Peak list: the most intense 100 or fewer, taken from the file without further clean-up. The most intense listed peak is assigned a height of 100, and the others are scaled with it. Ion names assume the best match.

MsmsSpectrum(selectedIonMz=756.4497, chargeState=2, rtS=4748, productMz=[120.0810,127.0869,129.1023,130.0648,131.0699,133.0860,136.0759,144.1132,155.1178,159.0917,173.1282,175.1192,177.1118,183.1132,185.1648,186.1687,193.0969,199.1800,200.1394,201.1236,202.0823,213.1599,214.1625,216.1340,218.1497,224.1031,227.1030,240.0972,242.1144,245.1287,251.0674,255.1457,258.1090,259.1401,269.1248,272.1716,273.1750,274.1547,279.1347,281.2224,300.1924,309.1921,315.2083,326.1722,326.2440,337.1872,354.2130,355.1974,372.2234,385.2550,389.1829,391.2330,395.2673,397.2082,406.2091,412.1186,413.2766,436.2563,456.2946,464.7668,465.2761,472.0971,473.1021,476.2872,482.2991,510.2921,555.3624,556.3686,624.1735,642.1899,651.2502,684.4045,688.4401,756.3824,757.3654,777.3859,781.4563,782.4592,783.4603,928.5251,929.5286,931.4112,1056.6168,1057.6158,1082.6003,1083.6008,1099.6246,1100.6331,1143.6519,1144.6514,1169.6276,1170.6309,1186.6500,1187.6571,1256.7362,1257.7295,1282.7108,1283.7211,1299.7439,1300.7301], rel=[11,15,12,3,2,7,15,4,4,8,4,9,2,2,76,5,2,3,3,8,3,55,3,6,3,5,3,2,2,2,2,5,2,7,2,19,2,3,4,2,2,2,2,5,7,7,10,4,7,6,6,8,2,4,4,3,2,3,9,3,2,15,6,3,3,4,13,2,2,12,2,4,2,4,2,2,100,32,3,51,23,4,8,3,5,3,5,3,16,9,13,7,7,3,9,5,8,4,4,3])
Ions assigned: 175.1192: y(1); 272.1716: y(2); 385.2550: y(3); 456.2946: y(4); 555.3624: y(5); 684.4045: y(6); 781.4563: y(7); 391.2330: y(7)++; 928.5251: y(8); 464.7668: y(8)++; 1099.6246: y(9); 1186.6500: y(10); 1299.7439: y(11); 213.1599: b(2); 326.2440: b(3); 413.2766: b(4); 1056.6168: b(9); 255.1457: y(2)-NH3; 1082.6003: y(9)-NH3; 1169.6276: y(10)-NH3; 1282.7108: y(11)-NH3; 395.2673: b(4)-H2O; 185.1648: a(2); 173.1282: int LS-CO; 183.1132: int LS-H2O; 201.1236: int LS; 227.1030: int PE; 245.1287: int FP; 259.1401: int SK(+43.01); 300.1924: int VLS; 326.1722: int PEV; 354.2130: int LSK(+43.01)-H2O; 372.2234: int LSK(+43.01); 397.2082: int PEVA; 406.2091: int SK(+43.01)F; 510.2921: int PEVAL; 120.0810: imm F; 186.1687: a(2) isotope; 214.1625: b(2) isotope; 273.1750: y(2) isotope; 556.3686: y(5) isotope; 782.4592: y(7) isotope; 783.4603: y(7) 2nd isotope; 929.5286: y(8) isotope; 1057.6158: b(9) isotope; 1083.6008: y(9)-NH3 isotope; 1100.6331: y(9) isotope; 1170.6309: y(10)-NH3 isotope; 1187.6571: y(10) isotope; 1283.7211: y(11)-NH3 isotope
Plausible peptides:
1. LVLSK(+43.01)FPEVALPR (0.90)
Modifications: carbamylation on K5
Share of listed intensity explained: 70%
Bonds covered: 11 of 12

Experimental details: Proteolytic enzyme: trypsin.